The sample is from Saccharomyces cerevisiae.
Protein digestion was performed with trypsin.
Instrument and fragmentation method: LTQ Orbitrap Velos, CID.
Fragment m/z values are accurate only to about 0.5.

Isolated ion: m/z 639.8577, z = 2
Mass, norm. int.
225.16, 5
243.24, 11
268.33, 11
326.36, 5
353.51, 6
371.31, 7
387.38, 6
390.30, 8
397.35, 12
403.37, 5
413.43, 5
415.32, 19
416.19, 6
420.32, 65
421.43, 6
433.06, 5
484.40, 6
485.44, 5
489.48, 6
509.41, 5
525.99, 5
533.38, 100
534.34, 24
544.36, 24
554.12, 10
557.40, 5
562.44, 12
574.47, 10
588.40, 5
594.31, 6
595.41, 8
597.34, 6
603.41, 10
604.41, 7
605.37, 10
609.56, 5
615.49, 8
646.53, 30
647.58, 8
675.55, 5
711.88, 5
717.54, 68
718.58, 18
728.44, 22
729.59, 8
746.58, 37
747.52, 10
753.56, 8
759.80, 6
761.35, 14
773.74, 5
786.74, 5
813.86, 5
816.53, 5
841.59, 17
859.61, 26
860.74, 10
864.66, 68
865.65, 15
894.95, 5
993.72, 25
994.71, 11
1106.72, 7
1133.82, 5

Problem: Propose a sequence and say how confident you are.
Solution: ATLEFAIIC[+57.0215]LK
P(correct): 0.99
Other possibilities: none close

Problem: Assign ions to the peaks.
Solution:
243.24	y2-NH3+
268.33	b3-H2O+
387.38	a4+
397.35	b4-H2O+
403.37	y3-NH3+
415.32	b4+
416.19	b4+ iso1
420.32	y3+
421.43	y3+ iso1
433.06	y7++
533.38	y4+
534.34	y4+ iso1
544.36	b5-H2O+
554.12	y9++
562.44	b5+
595.41	y10-H2O++
615.49	b6-H2O+
646.53	y5+
647.58	y5+ iso1
717.54	y6+
718.58	y6+ iso1
728.44	b7-H2O+
729.59	b7-H2O+ iso1
746.58	b7+
747.52	b7+ iso1
841.59	b8-H2O+
859.61	b8+
860.74	b8+ iso1
864.66	y7+
865.65	y7+ iso1
993.72	y8+
994.71	y8+ iso1
1106.72	y9+

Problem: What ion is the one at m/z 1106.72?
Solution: For m/z 1106.72, the assignment is y9+: the last 9 residues (LEFAIICLK), charge 1+.

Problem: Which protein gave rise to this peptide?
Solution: Carbonic anhydrase (NCE103, P53615), residues 93 to 103.